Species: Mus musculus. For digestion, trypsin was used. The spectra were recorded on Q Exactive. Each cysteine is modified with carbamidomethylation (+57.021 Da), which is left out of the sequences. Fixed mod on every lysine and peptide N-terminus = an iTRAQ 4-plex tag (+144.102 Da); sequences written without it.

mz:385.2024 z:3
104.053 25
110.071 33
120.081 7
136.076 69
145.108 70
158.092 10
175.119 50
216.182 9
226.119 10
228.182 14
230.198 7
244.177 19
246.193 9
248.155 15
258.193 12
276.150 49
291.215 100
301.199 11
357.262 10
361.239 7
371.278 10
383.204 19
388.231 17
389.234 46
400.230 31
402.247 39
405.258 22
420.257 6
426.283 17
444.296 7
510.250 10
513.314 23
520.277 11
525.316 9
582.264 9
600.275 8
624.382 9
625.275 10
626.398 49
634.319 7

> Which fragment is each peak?
y1+ +K = 291.215, y2+ +N = 405.258, b1+ +M = 276.150, b2+ +L = 389.234, b3+ +M = 520.277, b4+ +N = 634.319, y2-NH3+ = 388.231, a1+ = 248.155, a2+ = 361.239, imm(M) = 104.053, tag ion = 145.108

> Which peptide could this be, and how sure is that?
MLMNDNK (confident)